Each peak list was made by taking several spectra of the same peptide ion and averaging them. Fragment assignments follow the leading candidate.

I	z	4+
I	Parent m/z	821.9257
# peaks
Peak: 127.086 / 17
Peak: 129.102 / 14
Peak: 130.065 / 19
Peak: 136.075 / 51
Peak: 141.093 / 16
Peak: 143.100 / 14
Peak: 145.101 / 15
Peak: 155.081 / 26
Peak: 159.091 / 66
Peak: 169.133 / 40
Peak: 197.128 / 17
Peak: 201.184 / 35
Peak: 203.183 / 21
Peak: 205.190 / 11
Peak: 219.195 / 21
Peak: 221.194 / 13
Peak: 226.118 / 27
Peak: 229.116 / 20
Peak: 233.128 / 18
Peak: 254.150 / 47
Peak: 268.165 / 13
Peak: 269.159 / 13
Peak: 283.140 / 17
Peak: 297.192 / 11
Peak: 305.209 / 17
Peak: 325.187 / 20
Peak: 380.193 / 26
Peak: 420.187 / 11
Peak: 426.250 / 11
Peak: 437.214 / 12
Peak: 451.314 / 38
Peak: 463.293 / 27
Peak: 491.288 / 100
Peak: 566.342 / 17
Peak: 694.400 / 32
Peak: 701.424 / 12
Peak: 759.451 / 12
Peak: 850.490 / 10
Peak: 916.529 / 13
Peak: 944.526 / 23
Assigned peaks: {"internal PG-CO": 127.086, "Y immonium": 136.075, "internal PG": 155.081, "W immonium": 159.091, "internal PV-CO": 169.133, "internal PV": 197.128, "internal PQ": 226.118, "internal PVG": 254.150, "internal PLG": 268.165, "internal GPQ": 283.140, "intact tag": 305.209, "internal PVGA": 325.187, "internal PGPQ": 380.193, "internal PGPQG": 437.214, "y(1)": 451.314, "a(1)": 463.293, "b(1)": 491.288, "y(2)": 566.342, "y(4)": 694.400, "b(3)": 701.424, "y(6)": 850.490, "a(5)": 916.529, "b(5)": 944.526}
Top candidate: [iTRAQ8plex]-WPLGWPVGAFPGPQGPYYC[Carbamidomethyl]GVGADK[iTRAQ8plex] (prob. 90%)
Modifications: an iTRAQ 8-plex tag on the N-terminus, carbamidomethylation on C19 and an iTRAQ 8-plex tag on K25
Intensity explained: 71%
Protein's organism: Arabidopsis thaliana
Residues the ladder does not order: P2-L3, G4-W5, P6-C19, G20-V21, G22-A23

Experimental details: Taxon: Arabidopsis thaliana. Fragmentation by HCD.